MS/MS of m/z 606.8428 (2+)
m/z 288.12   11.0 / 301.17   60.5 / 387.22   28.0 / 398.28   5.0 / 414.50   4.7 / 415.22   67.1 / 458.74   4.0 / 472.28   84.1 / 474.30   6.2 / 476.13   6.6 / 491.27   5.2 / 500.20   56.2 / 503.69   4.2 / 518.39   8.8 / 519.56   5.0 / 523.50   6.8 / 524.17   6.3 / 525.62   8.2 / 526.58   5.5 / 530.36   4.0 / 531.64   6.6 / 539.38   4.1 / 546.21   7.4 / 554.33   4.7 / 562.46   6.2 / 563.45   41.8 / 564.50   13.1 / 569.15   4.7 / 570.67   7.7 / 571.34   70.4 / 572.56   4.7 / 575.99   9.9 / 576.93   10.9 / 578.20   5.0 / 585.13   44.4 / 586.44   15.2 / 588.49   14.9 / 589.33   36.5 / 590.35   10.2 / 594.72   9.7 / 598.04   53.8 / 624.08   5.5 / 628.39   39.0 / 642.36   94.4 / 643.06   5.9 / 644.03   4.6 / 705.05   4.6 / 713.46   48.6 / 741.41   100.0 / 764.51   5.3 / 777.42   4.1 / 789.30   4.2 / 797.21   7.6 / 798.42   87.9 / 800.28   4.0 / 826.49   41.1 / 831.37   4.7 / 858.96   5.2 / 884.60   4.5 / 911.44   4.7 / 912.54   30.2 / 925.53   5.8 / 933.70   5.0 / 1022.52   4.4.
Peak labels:
b2+	288.12
y3+	301.17
b3+	387.22
y4-NH3+	398.28
y4+	415.22
y5+	472.28
b4+	500.20
b5+	571.34
p-H2O++	598.04
b6+	628.39
y7+	642.36
y8+	713.46
b7+	741.41
b8+	798.42
y9+	826.49
b9+	912.54
y10+	925.53
Sequences that fit:
  [Carbamyl]-MLVIAGLGNPGK (confidence 90%)
Calculated mass: 1211.6696 Da; Mass error: +1.2 ppm; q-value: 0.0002; Protein's organism: Bacillus subtilis; Stretches of unproven order: M1-L2, P10-K12

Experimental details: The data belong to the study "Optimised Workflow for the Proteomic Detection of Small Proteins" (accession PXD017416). The sample derives from Bacillus subtilis subsp. subtilis str. 168. Conditions of this sample: strain: 168 trp+; material: cells; extract: Lys-C digest; method: LTQ Orbitrap Elite, CID. Ions fragmented via CID. Fragment tolerance: 0.5 m/z.